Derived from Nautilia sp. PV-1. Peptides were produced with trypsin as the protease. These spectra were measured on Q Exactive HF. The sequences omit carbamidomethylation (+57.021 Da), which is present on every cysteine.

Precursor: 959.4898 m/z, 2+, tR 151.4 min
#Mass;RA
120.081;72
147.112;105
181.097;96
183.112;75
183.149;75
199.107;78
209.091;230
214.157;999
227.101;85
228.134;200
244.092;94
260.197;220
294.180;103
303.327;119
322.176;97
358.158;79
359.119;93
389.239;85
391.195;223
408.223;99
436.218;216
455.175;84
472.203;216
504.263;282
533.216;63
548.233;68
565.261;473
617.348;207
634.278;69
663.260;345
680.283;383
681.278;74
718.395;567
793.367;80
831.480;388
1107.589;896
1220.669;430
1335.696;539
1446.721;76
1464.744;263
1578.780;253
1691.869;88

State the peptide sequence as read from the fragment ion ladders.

At charge 2+, a precursor m/z of 959.4898 gives a neutral mass of 1916.965 Da.

Beginning at water plus a proton (19.018), read the y ions from the C-terminus:
y1 147.112: +128.094 = K
y2 260.197: +113.085 = L/I
y3 389.239: +129.042 = E
y4 504.263: +115.024 = D
y5 617.348: +113.085 = L/I
y6 718.395: +101.047 = T
y7 831.480: +113.085 = L/I
y9 1107.589: +276.109 = possibly E + F
y10 1220.669: +113.080 = L/I
y11 1335.696: +115.027 = D
y12 1464.744: +129.048 = E
y13 1578.780: +114.036 = N
y14 1691.869: +113.089 = L/I
Step from the last y ion to MH+: 226.10 = possibly E + P

Result: <226.10>LNEDL<276.109>LTLDELK, incomplete where a mass is shown. Leu and Ile weigh the same, so both are written L.

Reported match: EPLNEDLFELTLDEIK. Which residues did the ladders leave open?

EP accounts for the 226.10 gap (calc. 226.095).
FE accounts for the 276.109 gap (calc. 276.111).
The whole peptide comes to 1916.962 Da, against 1916.965 measured.

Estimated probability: 99%
Fragment ions:
y1 147.112
y2 260.197
y3 389.239
y4 504.263
y5 617.348
y6 718.395
y7 831.480
y9 1107.589
y10 1220.669
y11 1335.696
y12 1464.744
y13 1578.780
y14 1691.869
b2 227.101
y12-H2O 1446.721
b2-H2O 209.091
b3-H2O 322.176
b4-H2O 436.218
b5-H2O 565.261
b6-H2O 680.283
b6-NH3 681.278
b7-H2O 793.367
a2 199.107
int. LN 228.134
int. NE 244.092
int. EDL 358.158
int. NED 359.119
int. LNED 472.203
imm F 120.081